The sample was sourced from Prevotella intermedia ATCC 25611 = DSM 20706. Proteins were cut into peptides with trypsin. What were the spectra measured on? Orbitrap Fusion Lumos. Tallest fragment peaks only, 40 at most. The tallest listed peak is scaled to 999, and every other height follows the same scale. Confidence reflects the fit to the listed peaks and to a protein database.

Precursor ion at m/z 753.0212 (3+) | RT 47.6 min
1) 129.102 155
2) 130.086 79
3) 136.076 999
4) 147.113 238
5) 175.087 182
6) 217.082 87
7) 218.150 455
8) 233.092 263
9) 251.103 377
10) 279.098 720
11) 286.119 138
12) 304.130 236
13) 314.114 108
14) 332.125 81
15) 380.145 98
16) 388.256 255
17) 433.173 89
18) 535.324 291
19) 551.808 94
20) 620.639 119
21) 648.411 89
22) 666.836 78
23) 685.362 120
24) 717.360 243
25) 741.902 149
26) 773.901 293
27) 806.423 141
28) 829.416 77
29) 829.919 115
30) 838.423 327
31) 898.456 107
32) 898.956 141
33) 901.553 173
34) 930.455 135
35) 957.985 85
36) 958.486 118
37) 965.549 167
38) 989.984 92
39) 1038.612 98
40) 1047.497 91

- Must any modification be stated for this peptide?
  The answer is yes: oxidation on W4 and oxidation on M12.

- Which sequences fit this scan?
  - YDTW(ox)ELTDDHGM(ox)LIFGIAK - 90%

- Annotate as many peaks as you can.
  y1: 147.113
y2: 218.150
y4: 388.256
y5: 535.324
y6: 648.411
y9: 965.549
y10 2+: 551.808
y12 2+: 666.836
y13 2+: 717.360
y14 2+: 773.901
y15 2+: 838.423
y17 2+: 989.984
y18 2+: 1047.497
b2: 279.098
b3: 380.145
y1-H2O: 129.102
y1-NH3: 130.086
y9-CH4SO: 901.553
y10-CH4SO: 1038.612
y13-CH4SO 2+: 685.362
y14-CH4SO 2+: 741.902
y15-CH4SO 2+: 806.423
y15-H2O 2+: 829.416
y16-H2O 2+: 930.455
y17-CH4SO 2+: 957.985
a2: 251.103
internal DT: 217.082
internal TW(ox)-H2O: 286.119
internal TW(ox): 304.130
internal W(ox)E-H2O: 314.114
internal W(ox)E: 332.125
internal TW(ox)E: 433.173
Imm-Y: 136.076
y15-H2O 2+ 13C: 829.919
y17-CH4SO 2+ 13C: 958.486

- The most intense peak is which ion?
  The m/z 136.076 peak is Imm-Y, meaning the immonium ion of tyrosine.

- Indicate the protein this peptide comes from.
  Aminopeptidase (CTM62_00280, A0A2D3L420), residues 328 to 346; number of other genes with the same peptide: 5.

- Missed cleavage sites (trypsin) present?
  None present.